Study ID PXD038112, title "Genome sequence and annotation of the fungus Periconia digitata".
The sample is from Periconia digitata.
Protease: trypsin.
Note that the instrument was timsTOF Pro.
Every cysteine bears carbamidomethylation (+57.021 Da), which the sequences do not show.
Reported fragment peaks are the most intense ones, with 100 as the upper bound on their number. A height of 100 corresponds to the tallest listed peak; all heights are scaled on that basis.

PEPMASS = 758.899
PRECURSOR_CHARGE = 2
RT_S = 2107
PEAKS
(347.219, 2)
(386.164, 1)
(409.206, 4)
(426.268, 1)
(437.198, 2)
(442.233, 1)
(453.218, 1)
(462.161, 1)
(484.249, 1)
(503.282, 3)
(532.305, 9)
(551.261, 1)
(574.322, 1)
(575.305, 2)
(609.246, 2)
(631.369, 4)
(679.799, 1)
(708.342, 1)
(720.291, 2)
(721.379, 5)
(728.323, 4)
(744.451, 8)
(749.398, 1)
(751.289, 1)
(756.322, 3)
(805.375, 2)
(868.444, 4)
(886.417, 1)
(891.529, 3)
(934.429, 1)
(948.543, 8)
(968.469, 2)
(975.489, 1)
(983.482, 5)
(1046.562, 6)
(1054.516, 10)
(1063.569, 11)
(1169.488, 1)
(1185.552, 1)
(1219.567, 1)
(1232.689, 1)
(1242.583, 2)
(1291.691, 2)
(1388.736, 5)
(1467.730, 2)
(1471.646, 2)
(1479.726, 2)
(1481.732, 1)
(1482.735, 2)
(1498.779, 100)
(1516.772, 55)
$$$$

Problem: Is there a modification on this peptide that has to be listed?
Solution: Nope.

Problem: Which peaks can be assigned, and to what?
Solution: y3 +SLK = 347.219 | y6 +GGA = 532.305 | y7 +V = 631.369 | y8 +L = 744.451 | y9 +F = 891.529 | y10 +G = 948.543 | y11 +D = 1063.569 | y13 +DI = 1291.691 | y14 +P = 1388.736 | b8 = 886.417 | y11-NH3 = 1046.562 | b4-NH3 = 437.198 | b6-NH3 = 609.246 | b7-NH3 = 756.322 | b9-NH3 = 968.469

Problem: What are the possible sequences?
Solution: QPDIDGFLVGGASLK
Confidence: secure, 99%

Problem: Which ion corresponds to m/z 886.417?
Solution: The ion at m/z 886.417 is b8, corresponding to the first 8 residues (QPDIDGFL), charge 1+.

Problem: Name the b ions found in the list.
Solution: b8.

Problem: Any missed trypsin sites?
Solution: None were missed.